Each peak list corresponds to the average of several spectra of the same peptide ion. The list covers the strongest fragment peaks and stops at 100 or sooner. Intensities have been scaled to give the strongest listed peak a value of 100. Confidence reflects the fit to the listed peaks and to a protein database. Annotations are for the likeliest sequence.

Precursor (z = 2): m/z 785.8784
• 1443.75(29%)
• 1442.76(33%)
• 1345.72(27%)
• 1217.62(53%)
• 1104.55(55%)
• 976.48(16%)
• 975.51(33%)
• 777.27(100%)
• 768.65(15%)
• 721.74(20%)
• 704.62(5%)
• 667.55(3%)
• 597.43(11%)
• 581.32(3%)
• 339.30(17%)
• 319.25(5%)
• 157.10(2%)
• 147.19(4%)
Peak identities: {"y9": 975.51, "y10 +E": 1104.55, "y11 +I": 1217.62, "y12 +Q": 1345.72, "y13 +P": 1442.76, "y13^2": 721.74, "y1-H2O": 157.10, "parent-H2O^2": 777.27, "y9 isotope": 976.48, "y13 isotope": 1443.75}
Call: KPQIEESYGSGYGR
Estimated probability: 0.90
PTMs: none
Elemental formula: C68H103N19O24
Share of listed intensity explained: 86%
Bonds covered: 5 of 13
Order not shown by the fragments: E6-R14

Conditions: Source organism: Zea mays. Acquired with HCD fragmentation. Fragment masses are of low resolution, good to about 0.5 m/z.